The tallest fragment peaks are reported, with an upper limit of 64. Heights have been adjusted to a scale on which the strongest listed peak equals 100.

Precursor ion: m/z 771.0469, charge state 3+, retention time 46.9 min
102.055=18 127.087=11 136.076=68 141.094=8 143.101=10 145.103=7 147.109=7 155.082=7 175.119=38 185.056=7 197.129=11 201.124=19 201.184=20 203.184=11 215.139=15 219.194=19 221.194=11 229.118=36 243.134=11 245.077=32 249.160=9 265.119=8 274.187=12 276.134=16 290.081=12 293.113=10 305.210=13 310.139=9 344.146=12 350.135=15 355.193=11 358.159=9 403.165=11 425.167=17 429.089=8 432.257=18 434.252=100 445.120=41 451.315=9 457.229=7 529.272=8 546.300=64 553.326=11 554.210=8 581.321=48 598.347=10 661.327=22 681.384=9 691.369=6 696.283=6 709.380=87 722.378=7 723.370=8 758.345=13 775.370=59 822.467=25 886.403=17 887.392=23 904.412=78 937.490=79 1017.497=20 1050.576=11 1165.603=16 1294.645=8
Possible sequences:
1) [iTRAQ8plex]-EFQLDLDEIENDNGTVR (0.99)
Mods: an iTRAQ 8-plex tag on the N-terminus
Elemental formula: C91[13C]7H155N26[15N]O37
Calculated monoisotopic mass: 2310.1282 Da
Error: -4.0 ppm
Cleavages seen: 15 of 16
Fragment ions: 102.055: imm. E, 175.119: y(1), 201.124: TV internal, 215.139: EI-CO internal, 229.118: LD internal, 243.134: EI internal, 245.077: DE internal, 274.187: y(2), 276.134: FQ internal, 305.210: cleaved tag, 344.146: DLD internal, 358.159: LDE internal, 432.257: y(4), 434.252: b(1), 457.229: LDLD internal, 529.272: y(5)-NH3, 546.300: y(5), 553.326: a(2), 581.321: b(2), 661.327: y(6), 681.384: a(3), 691.369: b(3)-H2O, 709.380: b(3), 758.345: y(7)-NH3, 775.370: y(7), 822.467: b(4), 886.403: y(8)-H2O, 887.392: y(8)-NH3, 904.412: y(8), 937.490: b(5), 1017.497: y(9), 1050.576: b(6), 1165.603: b(7), 1294.645: b(8)

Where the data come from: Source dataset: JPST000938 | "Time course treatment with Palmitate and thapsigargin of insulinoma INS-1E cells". The sample was prepared from Rattus rattus. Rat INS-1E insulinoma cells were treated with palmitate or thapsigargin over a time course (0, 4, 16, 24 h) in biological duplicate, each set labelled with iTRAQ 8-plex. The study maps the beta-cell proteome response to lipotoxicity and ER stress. Protease used: trypsin. Fragmentation: HCD; instrument: LTQ Orbitrap Velos.